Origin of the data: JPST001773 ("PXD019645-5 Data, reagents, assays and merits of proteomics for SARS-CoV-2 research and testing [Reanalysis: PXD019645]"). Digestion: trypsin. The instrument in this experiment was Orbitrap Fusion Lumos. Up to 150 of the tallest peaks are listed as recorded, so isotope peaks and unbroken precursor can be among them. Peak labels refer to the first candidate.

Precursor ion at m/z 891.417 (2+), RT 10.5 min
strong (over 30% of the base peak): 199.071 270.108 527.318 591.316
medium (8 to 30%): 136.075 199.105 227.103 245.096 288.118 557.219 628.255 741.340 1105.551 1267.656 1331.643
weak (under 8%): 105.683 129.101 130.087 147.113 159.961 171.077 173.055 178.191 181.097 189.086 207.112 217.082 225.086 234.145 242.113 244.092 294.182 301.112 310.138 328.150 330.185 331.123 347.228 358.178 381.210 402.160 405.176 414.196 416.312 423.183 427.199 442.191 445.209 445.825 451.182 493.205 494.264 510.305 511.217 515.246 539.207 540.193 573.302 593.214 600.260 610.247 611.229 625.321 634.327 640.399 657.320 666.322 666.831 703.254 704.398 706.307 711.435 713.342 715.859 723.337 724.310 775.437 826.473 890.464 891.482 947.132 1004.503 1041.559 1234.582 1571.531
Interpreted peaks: y1 +K 147.113, y2 +S 234.145, y3 +I 347.228, y4 +M(ox) 494.264, y5 +P 591.316, y6 +I 704.398, y7 +A 775.437, y9 +ND 1004.503, y10 +T 1105.551, y11 +E 1234.582, y12 +P 1331.643, y12^2 666.322, b2 +DT 217.082, b3 +A 288.118, b4 +Y 451.182, y1-H2O 129.101, y1-NH3 130.087, y5-CH4SO 527.318, y5-H2O 573.302, y6-CH4SO 640.399, y7-CH4SO 711.435, y10-CH4SO 1041.559, y12-CH4SO 1267.656, y12-CH4SO^2 634.327, y12-H2O^2 657.320, b2-H2O 199.071, b3-H2O 270.108, a2 189.086, a4 423.183, internal PE 227.103, internal PM(ox) 245.096, internal NDA 301.112, internal PET-H2O 310.138, internal PET 328.150, internal TND 331.123, internal IPM(ox) 358.178, internal TNDA 402.160, internal NDAI 414.196, internal PETN 442.191, internal PM(ox)IS 445.209, internal PETND 557.219, internal PETNDA 628.255, imm Y 136.075
Matches:
#1 DTAYPETNDAIPM(ox)ISK (high)
Modified residues: oxidation on M13
Chemical formula: C76H120N18O29S
Monoisotopic mass: 1780.8189 Da
Backbone bonds with an ion: 13 of 15
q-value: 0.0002
Stretches of unproven order: D1-T2, N8-D9